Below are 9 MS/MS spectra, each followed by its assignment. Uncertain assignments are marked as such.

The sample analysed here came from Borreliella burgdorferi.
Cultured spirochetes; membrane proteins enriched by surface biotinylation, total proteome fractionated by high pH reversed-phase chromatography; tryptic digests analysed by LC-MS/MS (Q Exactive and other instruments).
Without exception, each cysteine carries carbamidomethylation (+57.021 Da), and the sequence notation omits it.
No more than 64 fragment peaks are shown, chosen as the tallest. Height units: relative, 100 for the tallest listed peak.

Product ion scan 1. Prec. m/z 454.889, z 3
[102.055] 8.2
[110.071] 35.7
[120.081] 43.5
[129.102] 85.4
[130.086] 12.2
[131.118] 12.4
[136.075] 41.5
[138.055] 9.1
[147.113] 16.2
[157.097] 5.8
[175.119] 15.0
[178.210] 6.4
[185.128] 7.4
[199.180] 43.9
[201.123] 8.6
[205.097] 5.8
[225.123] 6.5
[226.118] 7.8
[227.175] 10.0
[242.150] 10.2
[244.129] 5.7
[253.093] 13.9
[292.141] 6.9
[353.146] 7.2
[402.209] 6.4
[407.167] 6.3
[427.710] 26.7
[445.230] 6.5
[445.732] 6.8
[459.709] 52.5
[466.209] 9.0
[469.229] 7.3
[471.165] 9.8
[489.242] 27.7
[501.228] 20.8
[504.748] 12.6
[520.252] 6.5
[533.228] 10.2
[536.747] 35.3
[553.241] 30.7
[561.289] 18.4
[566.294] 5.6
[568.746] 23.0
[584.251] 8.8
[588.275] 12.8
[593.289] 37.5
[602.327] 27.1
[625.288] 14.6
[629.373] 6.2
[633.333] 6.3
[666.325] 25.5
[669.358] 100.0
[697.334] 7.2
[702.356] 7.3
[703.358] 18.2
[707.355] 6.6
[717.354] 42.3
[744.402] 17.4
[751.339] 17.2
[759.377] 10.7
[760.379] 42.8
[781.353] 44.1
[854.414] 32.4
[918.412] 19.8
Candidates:
1. ILAM[Oxidation]HDISSM[Oxidation]GR | 99%
Modified residues: oxidation on M4 and oxidation on M10 | Calculated monoisotopic mass: 1361.6432 Da | Neutral mass: 1361.645 Da
Assignments: y(1) +R 175.119 | y(4) +SM[Oxidation]G 466.209 | y(5) +S 553.241 | y(6) +I 666.325 | y(7) +D 781.353 | y(8) +H 918.412 | y(8)²⁺ 459.709 | y(9)²⁺ +M[Oxidation] 533.228 | y(10)²⁺ +A 568.746 | y(11)²⁺ +L 625.288 | b(2) +IL 227.175 | b(6) 697.334 | y(4)-CH4SO 402.209 | y(5)-CH4SO 489.242 | y(6)-CH4SO 602.327 | y(7)-CH4SO 717.354 | y(8)-CH4SO 854.414 | y(8)-CH4SO²⁺ 427.710 | y(9)-CH4SO²⁺ 501.228 | y(10)-CH4SO²⁺ 536.747 | y(11)-CH4SO²⁺ 593.289 | b(6)-CH4SO 633.333 | a(2) 199.180 | int(LAM[Oxidation]H) 469.229 | int(AM[Oxidation]HD) 471.165 | immonium H 110.071

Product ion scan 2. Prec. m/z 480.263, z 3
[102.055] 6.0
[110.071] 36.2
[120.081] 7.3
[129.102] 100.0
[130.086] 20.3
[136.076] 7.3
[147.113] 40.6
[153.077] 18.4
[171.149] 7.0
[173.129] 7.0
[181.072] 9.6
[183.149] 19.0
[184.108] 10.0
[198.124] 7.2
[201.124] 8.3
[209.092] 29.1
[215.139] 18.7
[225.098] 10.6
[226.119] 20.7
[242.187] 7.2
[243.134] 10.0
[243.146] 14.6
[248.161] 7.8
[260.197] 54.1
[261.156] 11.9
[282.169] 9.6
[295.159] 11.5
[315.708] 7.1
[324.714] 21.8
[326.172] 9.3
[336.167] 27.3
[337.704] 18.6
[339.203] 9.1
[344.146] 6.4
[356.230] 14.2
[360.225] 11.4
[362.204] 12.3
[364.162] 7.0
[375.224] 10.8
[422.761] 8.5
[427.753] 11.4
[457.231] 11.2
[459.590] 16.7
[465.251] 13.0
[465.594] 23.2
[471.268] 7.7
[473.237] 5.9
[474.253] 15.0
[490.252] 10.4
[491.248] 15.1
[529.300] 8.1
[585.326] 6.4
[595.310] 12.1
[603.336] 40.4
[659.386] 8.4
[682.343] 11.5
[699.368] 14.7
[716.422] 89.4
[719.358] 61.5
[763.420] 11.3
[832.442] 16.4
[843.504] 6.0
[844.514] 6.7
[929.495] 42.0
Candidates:
1. [Acetyl]-HSIKPIDLENTK with an M+2 precursor | 99%
Modified residues: acetylation on the N-terminus | Calculated monoisotopic mass: 1435.7671 Da | Neutral mass: 1437.767 Da (M+2 peak)
Assignments: y(1) +K 147.113 | y(2) +T 248.161 | y(3) +N 362.204 | y(4) +E 491.248 | y(6) +DL 719.358 | y(7) +I 832.442 | y(8) +P 929.495 | y(8)²⁺ 465.251 | y(9)²⁺ +K 529.300 | b(10)²⁺ 595.310 | y(1)-H2O 129.102 | y(1)-NH3 130.086 | y(4)-H2O 473.237 | int(PID) 326.172 | int(PIDLEN) 682.343 | immonium E 102.055 | immonium H 110.071

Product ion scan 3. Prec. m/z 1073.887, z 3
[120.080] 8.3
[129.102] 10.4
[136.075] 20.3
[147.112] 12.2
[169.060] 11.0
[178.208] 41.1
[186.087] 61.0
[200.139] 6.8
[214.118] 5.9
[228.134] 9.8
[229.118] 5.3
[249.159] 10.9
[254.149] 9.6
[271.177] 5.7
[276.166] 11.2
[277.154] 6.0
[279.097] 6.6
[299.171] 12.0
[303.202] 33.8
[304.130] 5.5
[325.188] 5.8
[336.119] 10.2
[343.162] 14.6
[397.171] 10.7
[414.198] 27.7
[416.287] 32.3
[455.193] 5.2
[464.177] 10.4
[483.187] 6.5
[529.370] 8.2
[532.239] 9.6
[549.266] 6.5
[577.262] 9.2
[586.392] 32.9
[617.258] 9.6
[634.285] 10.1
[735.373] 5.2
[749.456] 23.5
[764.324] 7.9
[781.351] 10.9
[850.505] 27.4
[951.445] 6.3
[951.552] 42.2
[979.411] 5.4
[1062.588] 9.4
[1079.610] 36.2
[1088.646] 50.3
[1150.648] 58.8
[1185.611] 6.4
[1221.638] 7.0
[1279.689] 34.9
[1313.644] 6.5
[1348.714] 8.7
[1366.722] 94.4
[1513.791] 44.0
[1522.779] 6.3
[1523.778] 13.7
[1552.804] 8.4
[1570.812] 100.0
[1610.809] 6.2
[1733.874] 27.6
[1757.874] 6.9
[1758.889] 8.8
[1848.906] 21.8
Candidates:
1. [Acetyl]-GRVPLHTLRAN[Deamidated]IDYGFSEAQTTYGIIGVK | 70%
2. [Acetyl]-GRVPLHTLRANIDYGFSEAQTTYGIIGVK with an M+1 precursor | 20%
The extra dalton could be deamidation or an isotope peak.
Neutral mass: 3218.639 Da
Assignments (best match): y(1) +K 147.112 | y(3) +GV 303.202 | y(4) +I 416.287 | y(5) +I 529.370 | y(6) +G 586.392 | y(7) +Y 749.456 | y(8) +T 850.505 | y(9) +T 951.552 | y(10) +Q 1079.610 | y(11) +A 1150.648 | y(12) +E 1279.689 | y(13) +S 1366.722 | y(14) +F 1513.791 | y(15) +G 1570.812 | y(16) +Y 1733.874 | y(17) +D 1848.906 | y(1)-H2O 129.102 | y(10)-NH3 1062.588 | y(13)-H2O 1348.714 | y(15)-H2O 1552.804 | int(N[Deamidated]I) 229.118 | int(DY) 279.097 | int(DYG) 336.119 | int(YGFS) 455.193 | int(DYGF) 483.187 | immonium F 120.080 | immonium Y 136.075

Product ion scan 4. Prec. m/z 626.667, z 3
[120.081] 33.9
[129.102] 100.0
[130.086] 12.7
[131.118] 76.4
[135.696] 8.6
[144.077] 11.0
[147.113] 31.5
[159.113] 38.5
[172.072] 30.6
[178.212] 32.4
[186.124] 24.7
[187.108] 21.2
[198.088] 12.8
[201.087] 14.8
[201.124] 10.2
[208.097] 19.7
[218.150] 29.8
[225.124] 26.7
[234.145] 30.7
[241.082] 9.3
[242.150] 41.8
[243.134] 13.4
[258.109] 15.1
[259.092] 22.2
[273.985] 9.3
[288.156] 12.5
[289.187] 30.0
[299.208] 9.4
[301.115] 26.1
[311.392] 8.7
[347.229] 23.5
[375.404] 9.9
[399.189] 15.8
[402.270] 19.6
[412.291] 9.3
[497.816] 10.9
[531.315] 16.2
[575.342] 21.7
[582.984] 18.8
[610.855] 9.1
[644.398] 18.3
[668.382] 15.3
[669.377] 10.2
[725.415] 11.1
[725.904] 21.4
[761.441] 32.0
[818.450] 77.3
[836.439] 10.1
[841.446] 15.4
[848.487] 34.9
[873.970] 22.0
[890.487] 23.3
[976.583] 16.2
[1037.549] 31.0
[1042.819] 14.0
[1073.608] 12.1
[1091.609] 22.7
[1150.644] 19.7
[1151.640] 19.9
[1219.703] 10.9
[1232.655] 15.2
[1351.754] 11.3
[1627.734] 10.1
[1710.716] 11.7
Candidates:
1. [Acetyl]-GAEELGKLFESVEVLSK with an M+1 precursor | 99%
Modified residues: acetylation on the N-terminus | Calculated monoisotopic mass: 1875.9830 Da | Neutral mass: 1876.979 Da (M+1 peak)
Assignments: y(1) +K 147.113 | y(2) +S 234.145 | y(3) +L 347.229 | y(5) +EV 575.342 | y(7) +SV 761.441 | y(8) +E 890.487 | y(9) +F 1037.549 | y(10) +L 1150.644 | y(12)²⁺ +GK 668.382 | y(1)-H2O 129.102 | y(1)-NH3 130.086 | immonium F 120.081 | y(10) isotope 1151.640

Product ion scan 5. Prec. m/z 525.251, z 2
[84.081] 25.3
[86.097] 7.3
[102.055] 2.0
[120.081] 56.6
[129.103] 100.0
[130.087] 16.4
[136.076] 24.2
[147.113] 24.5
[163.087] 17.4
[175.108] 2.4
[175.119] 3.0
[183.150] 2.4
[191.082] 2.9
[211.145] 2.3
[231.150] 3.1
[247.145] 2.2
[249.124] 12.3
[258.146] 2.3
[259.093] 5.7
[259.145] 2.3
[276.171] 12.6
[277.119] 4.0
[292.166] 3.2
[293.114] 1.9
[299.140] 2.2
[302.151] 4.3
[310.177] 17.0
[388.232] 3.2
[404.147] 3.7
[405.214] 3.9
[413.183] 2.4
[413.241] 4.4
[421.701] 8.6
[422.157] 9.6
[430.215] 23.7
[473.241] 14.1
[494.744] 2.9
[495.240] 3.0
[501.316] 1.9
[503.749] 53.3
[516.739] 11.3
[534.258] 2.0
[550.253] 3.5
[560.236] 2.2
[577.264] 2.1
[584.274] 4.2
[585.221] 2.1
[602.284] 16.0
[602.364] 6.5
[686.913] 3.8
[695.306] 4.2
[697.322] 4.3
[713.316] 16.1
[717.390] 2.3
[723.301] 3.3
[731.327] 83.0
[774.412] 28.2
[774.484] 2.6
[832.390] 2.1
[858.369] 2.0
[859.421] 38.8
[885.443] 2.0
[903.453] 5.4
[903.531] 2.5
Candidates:
1. [Acetyl]-FKEYEYK with an M+1 precursor | 85%
Modified residues: acetylation on the N-terminus | Calculated monoisotopic mass: 1047.4913 Da | Neutral mass: 1048.487 Da (M+1 peak)
Assignments: y(1) +K 147.113 | y(2) +Y 310.177 | y(4) +YE 602.284 | y(5) +E 731.327 | y(6) +K 859.421 | y(6)²⁺ 430.215 | y(1)-H2O 129.103 | y(1)-NH3 130.087 | y(2)-H2O 292.166 | y(4)-H2O 584.274 | y(5)-H2O 713.316 | y(6)-NH3²⁺ 421.701 | int(KE) 258.146 | int(EY) 293.114 | int(EYE-H2O) 404.147 | int(EYE) 422.157 | int(KEYE) 550.253 | int(EYEY) 585.221 | immonium K-NH3 84.081 | immonium E 102.055 | immonium F 120.081 | immonium Y 136.076

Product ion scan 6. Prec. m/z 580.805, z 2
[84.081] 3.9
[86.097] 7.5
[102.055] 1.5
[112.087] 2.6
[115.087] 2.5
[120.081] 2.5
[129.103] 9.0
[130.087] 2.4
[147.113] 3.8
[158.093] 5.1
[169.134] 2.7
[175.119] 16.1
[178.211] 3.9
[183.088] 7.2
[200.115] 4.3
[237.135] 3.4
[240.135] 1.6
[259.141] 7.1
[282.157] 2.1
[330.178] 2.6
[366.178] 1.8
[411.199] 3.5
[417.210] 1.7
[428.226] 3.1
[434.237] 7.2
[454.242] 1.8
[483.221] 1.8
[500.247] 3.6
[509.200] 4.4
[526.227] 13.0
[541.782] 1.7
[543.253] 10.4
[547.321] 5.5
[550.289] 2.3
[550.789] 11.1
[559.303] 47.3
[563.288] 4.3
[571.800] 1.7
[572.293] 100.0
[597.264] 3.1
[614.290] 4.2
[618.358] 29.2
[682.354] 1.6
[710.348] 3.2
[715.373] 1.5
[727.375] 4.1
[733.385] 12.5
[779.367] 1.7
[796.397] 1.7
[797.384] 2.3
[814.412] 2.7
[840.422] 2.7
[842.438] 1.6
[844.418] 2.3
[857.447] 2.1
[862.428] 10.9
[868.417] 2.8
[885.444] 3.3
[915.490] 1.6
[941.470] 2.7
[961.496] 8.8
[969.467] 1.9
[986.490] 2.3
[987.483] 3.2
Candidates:
1. [Acetyl]-RVEDALSATR with an M+1 precursor | 90%
Modified residues: acetylation on the N-terminus | Calculated monoisotopic mass: 1158.5993 Da | Neutral mass: 1159.595 Da (M+1 peak)
Assignments: y(1) +R 175.119 | y(4) +SAT 434.237 | y(5) +L 547.321 | y(6) +A 618.358 | y(7) +D 733.385 | y(8) +E 862.428 | y(9) +V 961.496 | y(1)-NH3 158.093 | y(2)-NH3 259.141 | y(3)-NH3 330.178 | y(4)-NH3 417.210 | y(7)-H2O 715.373 | y(8)-H2O 844.418 | parent-NH3²⁺ 571.800 | immonium L/I 86.097 | immonium E 102.055 | immonium R-NH3 112.087 | parent-NH3²⁺ isotope 572.293

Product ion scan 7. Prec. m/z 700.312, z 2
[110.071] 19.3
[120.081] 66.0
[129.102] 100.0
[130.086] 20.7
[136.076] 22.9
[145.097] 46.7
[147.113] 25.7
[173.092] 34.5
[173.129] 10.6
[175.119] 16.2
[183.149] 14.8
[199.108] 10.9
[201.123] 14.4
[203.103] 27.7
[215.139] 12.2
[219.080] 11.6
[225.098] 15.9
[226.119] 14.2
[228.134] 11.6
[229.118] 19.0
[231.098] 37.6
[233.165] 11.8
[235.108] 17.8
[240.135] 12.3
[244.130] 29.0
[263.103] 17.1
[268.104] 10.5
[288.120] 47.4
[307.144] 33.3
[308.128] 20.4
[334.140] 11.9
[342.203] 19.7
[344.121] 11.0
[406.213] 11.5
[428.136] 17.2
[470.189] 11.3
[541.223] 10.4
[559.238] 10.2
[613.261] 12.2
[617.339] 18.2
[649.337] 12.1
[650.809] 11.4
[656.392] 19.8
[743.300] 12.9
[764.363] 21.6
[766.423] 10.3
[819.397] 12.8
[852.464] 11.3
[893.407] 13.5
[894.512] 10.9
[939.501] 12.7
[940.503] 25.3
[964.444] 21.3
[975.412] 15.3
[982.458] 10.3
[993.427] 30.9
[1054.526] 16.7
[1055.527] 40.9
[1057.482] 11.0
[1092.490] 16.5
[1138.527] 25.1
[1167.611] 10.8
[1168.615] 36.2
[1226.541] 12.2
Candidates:
1. TADFAEDKDVCK with an M+1 precursor | 90%
Modified residues: only the fixed ones | Calculated monoisotopic mass: 1397.6133 Da | Neutral mass: 1398.609 Da (M+1 peak)
Assignments: y(1) +K 147.113 | y(2) +C 307.144 | y(3) +V 406.213 | y(5) +KD 649.337 | y(6) +D 764.363 | y(7) +E 893.407 | y(8) +A 964.444 | y(10) +DF 1226.541 | b(2) +TA 173.092 | b(3) +D 288.120 | b(9) 993.427 | b(10) +V 1092.490 | y(1)-H2O 129.102 | y(1)-NH3 130.086 | b(9)-H2O 975.412 | a(2) 145.097 | int(ADF) 334.140 | immonium F 120.081

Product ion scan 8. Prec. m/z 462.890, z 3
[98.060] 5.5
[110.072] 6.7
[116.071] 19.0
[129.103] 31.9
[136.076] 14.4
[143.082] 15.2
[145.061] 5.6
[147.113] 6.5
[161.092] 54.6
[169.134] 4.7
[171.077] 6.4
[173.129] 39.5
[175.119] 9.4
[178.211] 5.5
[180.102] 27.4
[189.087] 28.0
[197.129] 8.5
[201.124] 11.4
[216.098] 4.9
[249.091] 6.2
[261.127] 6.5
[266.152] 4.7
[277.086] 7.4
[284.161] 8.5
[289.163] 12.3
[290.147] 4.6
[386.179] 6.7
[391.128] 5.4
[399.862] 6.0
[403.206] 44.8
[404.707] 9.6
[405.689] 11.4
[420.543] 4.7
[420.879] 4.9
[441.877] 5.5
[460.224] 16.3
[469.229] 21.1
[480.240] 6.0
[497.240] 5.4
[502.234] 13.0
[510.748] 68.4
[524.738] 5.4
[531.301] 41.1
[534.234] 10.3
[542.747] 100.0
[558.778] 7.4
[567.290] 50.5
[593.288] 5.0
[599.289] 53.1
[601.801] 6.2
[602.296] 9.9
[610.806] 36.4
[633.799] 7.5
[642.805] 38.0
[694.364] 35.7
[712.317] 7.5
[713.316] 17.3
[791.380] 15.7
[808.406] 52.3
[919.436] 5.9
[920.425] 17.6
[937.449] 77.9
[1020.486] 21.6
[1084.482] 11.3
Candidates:
1. TSLM[Oxidation]ENYKNNR with an M+1 precursor | 99%
Modified residues: oxidation on M4 | Calculated monoisotopic mass: 1384.6405 Da | Neutral mass: 1385.648 Da (M+1 peak)
Assignments: y(1) +R 175.119 | y(2) +N 289.163 | y(3) +N 403.206 | y(4) +K 531.301 | y(4)²⁺ 266.152 | y(5) +Y 694.364 | y(6) +N 808.406 | y(6)²⁺ 404.707 | y(7) +E 937.449 | y(7)²⁺ 469.229 | y(8) +M[Oxidation] 1084.482 | y(8)²⁺ 542.747 | y(9)²⁺ +L 599.289 | y(9)³⁺ 399.862 | y(10)²⁺ +S 642.805 | b(2) +TS 189.087 | y(3)-NH3 386.179 | y(6)-NH3 791.380 | y(7)-H2O 919.436 | y(7)-NH3 920.425 | y(7)-H2O²⁺ 460.224 | y(8)-CH4SO 1020.486 | y(8)-CH4SO²⁺ 510.748 | y(8)-NH3²⁺ 534.234 | y(9)-CH4SO²⁺ 567.290 | y(10)-CH4SO²⁺ 610.806 | y(10)-H2O²⁺ 633.799 | b(2)-H2O 171.077 | b(3)-H2O 284.161 | a(2) 161.092 | int(SL-CO) 173.129 | int(SL) 201.124 | int(M[Oxidation]E-CO) 249.091 | int(LM[Oxidation]) 261.127 | int(M[Oxidation]E) 277.086 | int(M[Oxidation]EN) 391.128 | immonium Y 136.076

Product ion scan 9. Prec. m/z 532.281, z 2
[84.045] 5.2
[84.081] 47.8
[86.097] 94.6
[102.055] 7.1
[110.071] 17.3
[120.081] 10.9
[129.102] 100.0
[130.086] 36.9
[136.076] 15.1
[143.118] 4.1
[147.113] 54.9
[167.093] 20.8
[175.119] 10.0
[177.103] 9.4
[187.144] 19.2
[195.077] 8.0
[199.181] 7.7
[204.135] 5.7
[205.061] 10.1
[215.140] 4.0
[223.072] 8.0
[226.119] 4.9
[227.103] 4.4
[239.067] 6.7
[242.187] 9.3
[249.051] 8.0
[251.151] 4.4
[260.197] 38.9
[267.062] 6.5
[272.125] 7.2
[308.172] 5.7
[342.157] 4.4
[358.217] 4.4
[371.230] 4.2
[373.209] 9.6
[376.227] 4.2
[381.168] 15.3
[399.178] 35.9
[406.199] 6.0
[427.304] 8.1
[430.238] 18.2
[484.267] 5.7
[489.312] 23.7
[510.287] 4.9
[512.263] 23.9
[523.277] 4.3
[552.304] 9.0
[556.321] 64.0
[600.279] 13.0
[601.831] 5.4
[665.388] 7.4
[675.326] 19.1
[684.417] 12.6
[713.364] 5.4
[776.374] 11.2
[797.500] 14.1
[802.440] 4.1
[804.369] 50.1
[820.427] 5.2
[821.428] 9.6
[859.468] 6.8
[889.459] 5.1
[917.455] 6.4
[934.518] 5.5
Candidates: unassigned
Neutral mass: 1062.547 Da